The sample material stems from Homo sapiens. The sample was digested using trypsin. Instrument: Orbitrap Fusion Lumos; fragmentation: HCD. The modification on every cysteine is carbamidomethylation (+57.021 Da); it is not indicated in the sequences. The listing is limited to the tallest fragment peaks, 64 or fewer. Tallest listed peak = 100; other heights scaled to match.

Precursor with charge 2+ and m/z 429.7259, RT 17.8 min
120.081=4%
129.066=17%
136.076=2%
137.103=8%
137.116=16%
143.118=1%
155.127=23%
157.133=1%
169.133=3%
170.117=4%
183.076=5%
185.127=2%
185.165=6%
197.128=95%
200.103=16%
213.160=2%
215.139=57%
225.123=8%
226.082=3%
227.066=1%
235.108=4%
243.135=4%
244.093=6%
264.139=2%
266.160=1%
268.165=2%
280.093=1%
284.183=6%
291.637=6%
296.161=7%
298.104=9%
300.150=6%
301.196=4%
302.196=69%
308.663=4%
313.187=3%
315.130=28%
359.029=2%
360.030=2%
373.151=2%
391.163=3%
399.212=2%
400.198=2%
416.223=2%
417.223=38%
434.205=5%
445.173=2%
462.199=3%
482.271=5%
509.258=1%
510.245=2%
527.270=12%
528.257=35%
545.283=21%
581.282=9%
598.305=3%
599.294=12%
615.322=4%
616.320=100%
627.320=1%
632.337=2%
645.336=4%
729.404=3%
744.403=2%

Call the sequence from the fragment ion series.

The neutral mass calculated from the precursor m/z 429.7259 and charge 2+ is 857.437 Da.

y fragments, read from the C-terminus, starting with one water and one proton (19.018):
y1 155.127: +136.109 = K(+8.01)
y2 302.196: +147.069 = F
y3 417.223: +115.027 = D
y4 545.283: +128.060 = Q
y5 616.320: +71.037 = A
y6 729.404: +113.084 = L/I
MH+ - last y ion: 129.04 = E

It matches EIAQDFK(+8.01), which is 857.437 Da by calculation. The ladders do not distinguish L from I.

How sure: high, 99%
Marked peaks:
- y1 +K(+8.01), 155.127
- y2 +F, 302.196
- y3 +D, 417.223
- y4 +Q, 545.283
- y5 +A, 616.320
- y5^2, 308.663
- y6 +I, 729.404
- b2 +EI, 243.135
- y1-H2O, 137.116
- y2-H2O, 284.183
- y3-H2O, 399.212
- y3-NH3, 400.198
- y4-H2O, 527.270
- y4-NH3, 528.257
- y4-H2O^2, 264.139
- y5-H2O, 598.305
- y5-NH3, 599.294
- y5-NH3^2, 300.150
- b2-H2O, 225.123
- b3-H2O, 296.161
- a2, 215.139
- internal IA-CO, 157.133
- internal IA, 185.127
- internal AQ, 200.103
- internal QD, 244.093
- internal IAQ, 313.187
- internal AQD, 315.130
- internal QDF, 391.163
- internal AQDF, 462.199
- imm F, 120.081